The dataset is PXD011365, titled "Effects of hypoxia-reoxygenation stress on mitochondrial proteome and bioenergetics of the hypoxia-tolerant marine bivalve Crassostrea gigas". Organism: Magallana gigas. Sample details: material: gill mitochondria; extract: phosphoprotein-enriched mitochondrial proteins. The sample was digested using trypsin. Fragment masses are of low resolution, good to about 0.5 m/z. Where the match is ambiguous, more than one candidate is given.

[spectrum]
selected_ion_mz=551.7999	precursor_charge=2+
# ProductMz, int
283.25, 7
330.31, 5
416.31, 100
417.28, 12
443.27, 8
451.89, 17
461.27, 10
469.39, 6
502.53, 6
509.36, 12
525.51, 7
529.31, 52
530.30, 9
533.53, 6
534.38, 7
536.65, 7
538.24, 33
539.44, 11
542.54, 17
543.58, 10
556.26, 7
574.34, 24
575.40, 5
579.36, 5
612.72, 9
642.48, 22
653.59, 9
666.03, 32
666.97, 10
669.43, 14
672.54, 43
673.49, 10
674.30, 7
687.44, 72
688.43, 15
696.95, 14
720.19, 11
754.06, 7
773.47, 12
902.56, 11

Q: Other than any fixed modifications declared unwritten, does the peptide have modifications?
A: The answer is no.

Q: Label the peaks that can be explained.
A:
- 416.31: y4
- 529.31: y5
- 642.48: y6
- 773.47: y7
- 902.56: y8
- 451.89: y8++
- 330.31: b3
- 461.27: b4
- 574.34: b5
- 687.44: b6
- 443.27: b4-H2O
- 556.26: b5-H2O
- 669.43: b6-H2O
- 417.28: y4 iso1
- 530.30: y5 iso1
- 575.40: b5 iso1
- 688.43: b6 iso1

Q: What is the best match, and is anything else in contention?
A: SLEMLLPSGR
Certainty: 0.99

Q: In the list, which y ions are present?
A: y4, y5, y6, y7 and y8.

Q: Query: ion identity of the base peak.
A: Assignment for m/z 416.31: y4, i.e. the last 4 residues (PSGR), charge 1+.

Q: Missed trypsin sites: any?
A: None present.

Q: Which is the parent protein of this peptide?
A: Transmembrane protein 143 (A0A8W8JR26), residues 276 to 285 (not unique: other genes encoding it, 2).